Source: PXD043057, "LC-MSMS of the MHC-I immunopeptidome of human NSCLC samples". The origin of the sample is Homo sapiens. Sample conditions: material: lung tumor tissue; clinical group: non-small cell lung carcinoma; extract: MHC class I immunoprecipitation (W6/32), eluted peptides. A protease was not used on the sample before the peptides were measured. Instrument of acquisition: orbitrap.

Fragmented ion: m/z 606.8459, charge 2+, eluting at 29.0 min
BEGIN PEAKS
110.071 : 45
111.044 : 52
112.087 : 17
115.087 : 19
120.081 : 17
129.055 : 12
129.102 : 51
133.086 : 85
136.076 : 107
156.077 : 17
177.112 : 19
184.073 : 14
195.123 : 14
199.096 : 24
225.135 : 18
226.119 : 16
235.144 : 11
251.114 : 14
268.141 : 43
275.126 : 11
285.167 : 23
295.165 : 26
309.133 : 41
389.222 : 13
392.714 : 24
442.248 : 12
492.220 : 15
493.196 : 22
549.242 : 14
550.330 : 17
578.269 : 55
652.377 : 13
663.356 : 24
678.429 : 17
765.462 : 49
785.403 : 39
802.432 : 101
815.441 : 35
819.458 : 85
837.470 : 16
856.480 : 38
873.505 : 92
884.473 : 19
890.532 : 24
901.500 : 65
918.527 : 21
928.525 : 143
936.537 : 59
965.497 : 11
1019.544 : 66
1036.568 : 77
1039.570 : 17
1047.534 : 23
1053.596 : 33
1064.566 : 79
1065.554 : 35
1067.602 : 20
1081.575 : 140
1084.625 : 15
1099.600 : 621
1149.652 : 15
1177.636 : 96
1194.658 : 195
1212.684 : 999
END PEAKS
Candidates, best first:
1. QRYSKRVYI	high
Modified residues: none | Share of listed intensity explained: 45% | Bond coverage: 7 of 8 | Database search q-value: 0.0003 | Protein match: Dolichyl-diphosphooligosaccharide--protein glycosyltransferase subunit STT3B (STT3B, Q8TCJ2) | Protein positions: 284-292 | Taxon: Homo sapiens | Precursor neutral mass: 1211.677 Da
Assignments: y2 +YI = 295.165; y4 +RV = 550.330; y5 +K = 678.429; y6 +S = 765.462; y7 +Y = 928.525; y8 +R = 1084.625; b2 +QR = 285.167; b5 +YSK = 663.356; b6 +R = 819.458; b7 +V = 918.527; y8-NH3 = 1067.602; b2-NH3 = 268.141; b6-NH3 = 802.432; b7-NH3 = 901.500; b8-NH3 = 1064.566; a7 = 890.532; parent = 1212.684; immonium R-NH3 = 112.087; immonium Y = 136.076